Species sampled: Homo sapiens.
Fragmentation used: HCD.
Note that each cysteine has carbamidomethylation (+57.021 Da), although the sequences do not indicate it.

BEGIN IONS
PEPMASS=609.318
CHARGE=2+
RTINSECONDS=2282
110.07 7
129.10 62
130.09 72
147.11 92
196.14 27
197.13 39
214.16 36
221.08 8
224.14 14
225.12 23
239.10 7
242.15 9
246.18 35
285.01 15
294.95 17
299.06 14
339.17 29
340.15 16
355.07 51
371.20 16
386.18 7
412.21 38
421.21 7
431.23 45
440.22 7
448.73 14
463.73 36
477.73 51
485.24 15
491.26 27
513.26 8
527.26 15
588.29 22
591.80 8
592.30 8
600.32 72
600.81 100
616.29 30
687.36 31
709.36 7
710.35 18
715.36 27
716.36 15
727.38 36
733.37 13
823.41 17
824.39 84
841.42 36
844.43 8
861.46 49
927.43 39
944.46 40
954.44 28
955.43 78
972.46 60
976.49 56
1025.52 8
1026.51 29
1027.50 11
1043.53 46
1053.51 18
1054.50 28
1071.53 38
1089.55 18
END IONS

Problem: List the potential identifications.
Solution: QLDVRDNMVK
Assignment confidence: high

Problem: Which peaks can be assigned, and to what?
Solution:
y1 +K	147.11
y2 +V	246.18
y4 +NM	491.26
y7 +VRD	861.46
y7++	431.23
y8 +D	976.49
b2 +QL	242.15
b6	727.38
b7 +N	841.42
b7++	421.21
b8 +M	972.46
b9 +V	1071.53
y1-H2O	129.10
y1-NH3	130.09
y7-NH3	844.43
b2-H2O	224.14
b2-NH3	225.12
b3-H2O	339.17
b3-NH3	340.15
b6-H2O	709.36
b6-NH3	710.35
b7-H2O	823.41
b7-NH3	824.39
b7-H2O++	412.21
b8-H2O	954.44
b8-NH3	955.43
b8-H2O++	477.73
b9-H2O	1053.51
b9-NH3	1054.50
b9-H2O++	527.26
a2	214.16
a8	944.46
a9	1043.53
precursor-H2O++	600.32
precursor-NH3++	600.81
internal-DVR	371.20
internal-RDN	386.18
internal-VRDN	485.24